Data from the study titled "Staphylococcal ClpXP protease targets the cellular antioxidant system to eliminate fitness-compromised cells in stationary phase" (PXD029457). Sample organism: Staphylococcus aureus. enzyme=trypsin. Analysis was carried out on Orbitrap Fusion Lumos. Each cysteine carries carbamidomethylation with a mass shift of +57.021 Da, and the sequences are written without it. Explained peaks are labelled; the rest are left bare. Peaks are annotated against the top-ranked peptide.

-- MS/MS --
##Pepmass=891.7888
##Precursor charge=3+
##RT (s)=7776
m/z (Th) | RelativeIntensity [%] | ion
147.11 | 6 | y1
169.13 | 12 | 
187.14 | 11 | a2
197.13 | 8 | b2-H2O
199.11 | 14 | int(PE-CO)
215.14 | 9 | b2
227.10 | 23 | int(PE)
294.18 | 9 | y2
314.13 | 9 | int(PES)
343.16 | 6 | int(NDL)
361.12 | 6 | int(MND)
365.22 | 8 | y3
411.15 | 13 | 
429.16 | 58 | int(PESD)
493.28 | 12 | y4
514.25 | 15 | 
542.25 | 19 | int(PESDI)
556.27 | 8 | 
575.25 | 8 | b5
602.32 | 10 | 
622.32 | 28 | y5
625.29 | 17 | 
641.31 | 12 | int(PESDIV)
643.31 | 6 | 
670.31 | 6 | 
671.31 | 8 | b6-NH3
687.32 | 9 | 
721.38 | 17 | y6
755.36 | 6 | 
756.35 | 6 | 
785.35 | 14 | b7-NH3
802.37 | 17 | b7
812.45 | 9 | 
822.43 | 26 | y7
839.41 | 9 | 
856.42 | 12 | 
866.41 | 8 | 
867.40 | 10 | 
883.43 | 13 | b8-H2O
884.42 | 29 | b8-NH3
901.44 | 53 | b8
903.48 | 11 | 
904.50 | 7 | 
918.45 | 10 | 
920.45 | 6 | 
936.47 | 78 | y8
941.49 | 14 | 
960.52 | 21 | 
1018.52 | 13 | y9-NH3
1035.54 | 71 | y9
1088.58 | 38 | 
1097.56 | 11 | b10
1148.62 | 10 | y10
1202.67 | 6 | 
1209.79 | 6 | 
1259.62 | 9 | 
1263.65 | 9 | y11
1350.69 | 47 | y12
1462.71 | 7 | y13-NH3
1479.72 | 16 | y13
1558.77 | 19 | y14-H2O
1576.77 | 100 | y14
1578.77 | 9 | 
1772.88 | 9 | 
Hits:
  TLMNDLNVPVPESDIVNTVEQAFK - 0.99
Modifications: none
Monoisotopic mass: 2672.3367 Da
Backbone bonds with an ion: 18 of 23
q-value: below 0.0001
Residues whose order the peaks leave open: T1-L2, M3-D5, L6-N7, P9-V10